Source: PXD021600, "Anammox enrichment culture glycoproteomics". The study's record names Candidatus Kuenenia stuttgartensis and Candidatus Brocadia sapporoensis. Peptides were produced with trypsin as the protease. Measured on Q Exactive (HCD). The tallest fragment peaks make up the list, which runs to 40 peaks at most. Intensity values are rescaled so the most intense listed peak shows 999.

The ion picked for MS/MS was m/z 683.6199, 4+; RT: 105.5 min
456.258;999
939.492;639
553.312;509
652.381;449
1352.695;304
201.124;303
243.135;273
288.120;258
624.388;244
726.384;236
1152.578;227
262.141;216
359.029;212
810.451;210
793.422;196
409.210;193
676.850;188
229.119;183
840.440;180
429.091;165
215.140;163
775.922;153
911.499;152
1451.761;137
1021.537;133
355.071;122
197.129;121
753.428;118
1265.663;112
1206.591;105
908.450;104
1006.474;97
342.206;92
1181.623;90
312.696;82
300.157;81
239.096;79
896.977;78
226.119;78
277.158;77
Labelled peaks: int(PV) at 197.13 | int(VT) at 201.12 | int(EI-CO) at 215.14 | int(ID) at 229.12 | int(EI) at 243.14 | y2 at 262.14 | b5++ at 277.16 | int(TGE) at 288.12 | int(GEI) at 300.16 | int(IEV) at 342.21 | y3 at 409.21 | b4 at 456.26 | b5 at 553.31 | a6 at 624.39 | b6 at 652.38 | y11++ at 676.85 | y12++ at 726.38 | b7 at 753.43 | y13++ at 775.92 | y6 at 793.42 | b8 at 810.45 | y14++ at 840.44 | y15++ at 896.98 | y7 at 908.45 | a9 at 911.50 | b9 at 939.49 | y8 at 1021.54 | y9 at 1152.58 | b11 at 1181.62 | y10 at 1265.66 | y11 at 1352.70 | y12 at 1451.76
ID: ARIDPVTGEIEVVSLMIDREVFDK
Confidence: 99%
Precursor mass error: +8.9 ppm
Matched intensity: 89%
Cleavages seen: 17 of 23
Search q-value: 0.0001